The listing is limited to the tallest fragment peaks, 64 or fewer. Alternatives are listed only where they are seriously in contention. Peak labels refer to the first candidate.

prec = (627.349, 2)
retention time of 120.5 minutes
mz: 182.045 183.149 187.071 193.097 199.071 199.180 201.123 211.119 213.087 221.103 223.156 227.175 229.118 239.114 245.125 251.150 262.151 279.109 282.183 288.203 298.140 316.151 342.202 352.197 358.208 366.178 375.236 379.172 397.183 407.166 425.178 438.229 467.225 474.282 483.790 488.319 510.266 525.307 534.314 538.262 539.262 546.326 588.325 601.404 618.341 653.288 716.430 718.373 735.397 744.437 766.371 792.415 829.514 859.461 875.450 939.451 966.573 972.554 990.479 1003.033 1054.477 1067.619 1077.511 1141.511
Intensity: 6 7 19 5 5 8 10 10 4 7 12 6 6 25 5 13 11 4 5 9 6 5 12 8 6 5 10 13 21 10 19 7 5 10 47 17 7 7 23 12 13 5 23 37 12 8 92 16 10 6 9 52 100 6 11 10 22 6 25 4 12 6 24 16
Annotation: 187.071 is b2, 199.180 is internal-II-CO, 201.123 is internal-IS, 211.119 is internal-TH-CO, 221.103 is internal-TH-H2O, 223.156 is internal-HL-CO, 227.175 is internal-II, 229.118 is internal-LD, 239.114 is internal-TH, 245.125 is y2-NH3, 251.150 is internal-HL, 262.151 is y2, 342.202 is internal-LDI, 352.197 is internal-THL, 358.208 is y3-NH3, 366.178 is internal-HLD, 375.236 is y3, 397.183 is a4, 407.166 is b4-H2O, 425.178 is b4, 467.225 is internal-THLD, 483.790 is y8++, 488.319 is y4, 510.266 is a5, 525.307 is y9-H2O++, 534.314 is y9++, 538.262 is b5, 601.404 is y5, 618.341 is precursor-H2O++, 653.288 is b6, 716.430 is y6, 766.371 is b7, 829.514 is y7, 966.573 is y8, 1067.619 is y9
Candidate: GETHLDIIISR 0.99
Mods: none
Intensity explained: 66%
Source protein: Elongation factor G (fusA-2, Q8KG26)
Protein positions: 452-462
Organism: Chlorobaculum tepidum
Termini: one end was not made by the enzyme

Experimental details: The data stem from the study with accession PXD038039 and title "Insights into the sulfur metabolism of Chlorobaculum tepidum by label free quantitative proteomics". Origin (species): Chlorobaculum tepidum TLS. Experimental condition: material: whole cell lysate; time: 20 hours post incubation. The peptides come from proteins digested with trypsin. Fragmentation used: HCD.